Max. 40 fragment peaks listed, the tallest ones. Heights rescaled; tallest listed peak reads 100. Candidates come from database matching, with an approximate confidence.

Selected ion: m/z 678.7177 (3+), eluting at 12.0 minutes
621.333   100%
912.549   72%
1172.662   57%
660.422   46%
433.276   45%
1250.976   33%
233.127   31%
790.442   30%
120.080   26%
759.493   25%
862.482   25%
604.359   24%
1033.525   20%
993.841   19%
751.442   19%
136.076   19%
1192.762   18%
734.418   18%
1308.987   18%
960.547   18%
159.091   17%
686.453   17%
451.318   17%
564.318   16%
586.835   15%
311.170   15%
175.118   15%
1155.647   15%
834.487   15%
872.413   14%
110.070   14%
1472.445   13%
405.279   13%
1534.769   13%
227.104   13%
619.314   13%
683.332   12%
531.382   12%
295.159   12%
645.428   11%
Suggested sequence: (tmtpro)-QMGLQPYPEILVVSR
Confidence: very strong, 99%
Competing matches: none
Modifications: a TMTpro tag on the N-terminus
Chemical formula: C86[13C]7H153N21[15N]2O25S
Calculated mass: 2033.1304 Da
Precursor mass error: +0.4 ppm
Share of listed intensity explained: 47%
Bond coverage: 8 of 14
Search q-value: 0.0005
Measured neutral mass: 2033.131 Da
Peak labels: immonium Y at 136.076, y1+ at 175.118, internal PE at 227.104, a1+ at 405.279, b1+ at 433.276, b2+ at 564.318, y10++ at 586.835, b3+ at 621.333, y6+ at 686.453, b4+ at 734.418, b5+ at 862.482, y8+ at 912.549, y10-NH3+ at 1155.647, y10+ at 1172.662

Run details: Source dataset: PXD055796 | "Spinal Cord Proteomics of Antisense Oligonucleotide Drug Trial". The origin of the sample is Homo sapiens. Recorded for this sample: run type: fraction series; material: spinal cord tissue; extract: high-pH reversed-phase peptide fraction; fraction: 06. Cleavage enzyme: trypsin. Fragment spectra were generated by HCD and measured on Orbitrap Astral.